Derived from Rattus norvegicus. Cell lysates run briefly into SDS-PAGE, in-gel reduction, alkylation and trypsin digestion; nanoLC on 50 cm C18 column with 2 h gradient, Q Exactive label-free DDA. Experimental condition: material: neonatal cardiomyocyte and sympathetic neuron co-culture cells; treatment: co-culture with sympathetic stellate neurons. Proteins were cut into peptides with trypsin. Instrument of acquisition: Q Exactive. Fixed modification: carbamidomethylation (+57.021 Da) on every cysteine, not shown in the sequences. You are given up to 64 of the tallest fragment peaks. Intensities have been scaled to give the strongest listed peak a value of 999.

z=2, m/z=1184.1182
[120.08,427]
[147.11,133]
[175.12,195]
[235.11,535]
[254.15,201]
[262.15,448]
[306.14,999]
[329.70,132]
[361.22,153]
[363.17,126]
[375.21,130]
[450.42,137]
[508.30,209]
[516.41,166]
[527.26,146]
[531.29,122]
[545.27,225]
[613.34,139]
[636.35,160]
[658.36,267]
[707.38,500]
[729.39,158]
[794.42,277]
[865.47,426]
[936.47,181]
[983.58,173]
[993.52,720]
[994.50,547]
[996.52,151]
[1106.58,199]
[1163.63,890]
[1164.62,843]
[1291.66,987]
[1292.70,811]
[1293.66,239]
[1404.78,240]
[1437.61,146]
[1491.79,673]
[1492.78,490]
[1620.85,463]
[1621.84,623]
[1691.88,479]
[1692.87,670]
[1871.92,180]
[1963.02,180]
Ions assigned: 175.12 = y1, 262.15 = y2, 361.22 = y3, 508.30 = y4, 636.35 = y5, 707.38 = y6, 794.42 = y7, 993.52 = y10, 1106.58 = y11, 1163.63 = y12, 1291.66 = y13, 1404.78 = y14, 1491.79 = y15, 1620.85 = y16, 1691.88 = y17, 1963.02 = y20, 235.11 = b2, 306.14 = b3, 545.27 = b6-H2O, 658.36 = b7-H2O, 729.39 = b8-H2O, 120.08 = imm. F, 1621.84 = y16 M+1, 1692.87 = y17 M+1
Best match: SFAVGTLAESIQGLGAASAQFVSR, probability 0.99
Modified residues: none
Formula: C104H167N29O34
Theoretical neutral mass: 2366.2230 Da
Mass error: -0.5 ppm
Share of listed intensity explained: 66%
Bonds covered: 18 of 23
Taxon: Rattus norvegicus
Order not shown by the fragments: S1-F2, G5-L7, G15-A17